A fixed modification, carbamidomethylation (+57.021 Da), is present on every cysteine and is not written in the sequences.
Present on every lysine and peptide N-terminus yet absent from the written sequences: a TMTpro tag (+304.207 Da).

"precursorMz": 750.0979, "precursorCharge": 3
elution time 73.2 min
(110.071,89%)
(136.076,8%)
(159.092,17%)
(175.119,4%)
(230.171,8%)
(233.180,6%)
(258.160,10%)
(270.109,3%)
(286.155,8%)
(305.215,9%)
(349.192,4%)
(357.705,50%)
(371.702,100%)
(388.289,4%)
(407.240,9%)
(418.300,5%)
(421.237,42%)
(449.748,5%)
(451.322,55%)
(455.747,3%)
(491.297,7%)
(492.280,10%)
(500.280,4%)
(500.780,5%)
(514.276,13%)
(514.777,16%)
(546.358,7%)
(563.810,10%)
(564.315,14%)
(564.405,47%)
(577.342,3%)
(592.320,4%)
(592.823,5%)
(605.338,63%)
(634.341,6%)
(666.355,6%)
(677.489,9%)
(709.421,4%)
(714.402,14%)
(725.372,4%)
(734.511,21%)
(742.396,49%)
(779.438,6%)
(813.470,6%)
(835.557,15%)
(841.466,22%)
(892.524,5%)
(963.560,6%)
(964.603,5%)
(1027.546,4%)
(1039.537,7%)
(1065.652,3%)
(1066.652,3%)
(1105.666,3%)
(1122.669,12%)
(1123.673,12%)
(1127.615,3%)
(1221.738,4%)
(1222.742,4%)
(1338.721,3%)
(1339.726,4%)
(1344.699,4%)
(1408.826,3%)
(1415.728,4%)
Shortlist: {"WNHVWVGTETGILK": 0.99}
Backbone bonds with an ion: 13 of 13
Protein match: WD repeat-containing protein 74 (WDR74, Q6RFH5)
Position in protein: 8-21
Species: Homo sapiens
Neutral mass: 2247.272 Da
Stretches of unproven order: none
Fragment matches:
(110.071,89%) "imm. H"
(136.076,8%) "unknown"
(159.092,17%) "imm. W"
(175.119,4%) "unknown"
(230.171,8%) "unknown"
(233.180,6%) "unknown"
(258.160,10%) "internal VW-CO"
(270.109,3%) "unknown"
(286.155,8%) "internal VW"
(305.215,9%) "cleaved tag"
(349.192,4%) "unknown"
(357.705,50%) "unknown"
(371.702,100%) "b3++"
(388.289,4%) "unknown"
(407.240,9%) "unknown"
(418.300,5%) "unknown"
(421.237,42%) "b4++"
(449.748,5%) "unknown"
(451.322,55%) "y1"
(455.747,3%) "unknown"
(491.297,7%) "b1"
(492.280,10%) "unknown"
(500.280,4%) "unknown"
(500.780,5%) "unknown"
(514.276,13%) "b5++"
(514.777,16%) "b5++ isotope"
(546.358,7%) "unknown"
(563.810,10%) "b6++"
(564.315,14%) "unknown"
(564.405,47%) "y2"
(577.342,3%) "a2"
(592.320,4%) "b7++"
(592.823,5%) "b7++ isotope"
(605.338,63%) "b2"
(634.341,6%) "unknown"
(666.355,6%) "unknown"
(677.489,9%) "y3"
(709.421,4%) "unknown"
(714.402,14%) "a3"
(725.372,4%) "b3-NH3"
(734.511,21%) "y4"
(742.396,49%) "b3"
(779.438,6%) "unknown"
(813.470,6%) "y12-H2O++"
(835.557,15%) "y5"
(841.466,22%) "b4"
(892.524,5%) "unknown"
(963.560,6%) "unknown"
(964.603,5%) "y6"
(1027.546,4%) "b5"
(1039.537,7%) "unknown"
(1065.652,3%) "y7"
(1066.652,3%) "y7 isotope"
(1105.666,3%) "unknown"
(1122.669,12%) "y8"
(1123.673,12%) "y8 isotope"
(1127.615,3%) "unknown"
(1221.738,4%) "y9"
(1222.742,4%) "y9 isotope"
(1338.721,3%) "unknown"
(1339.726,4%) "unknown"
(1344.699,4%) "unknown"
(1408.826,3%) "unknown"
(1415.728,4%) "unknown"

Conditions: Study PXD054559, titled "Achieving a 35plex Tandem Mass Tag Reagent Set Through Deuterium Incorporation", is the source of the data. Species sampled: Homo sapiens. Experimental condition: material: cells. Digestion enzyme: trypsin. Fragmentation was carried out by HCD.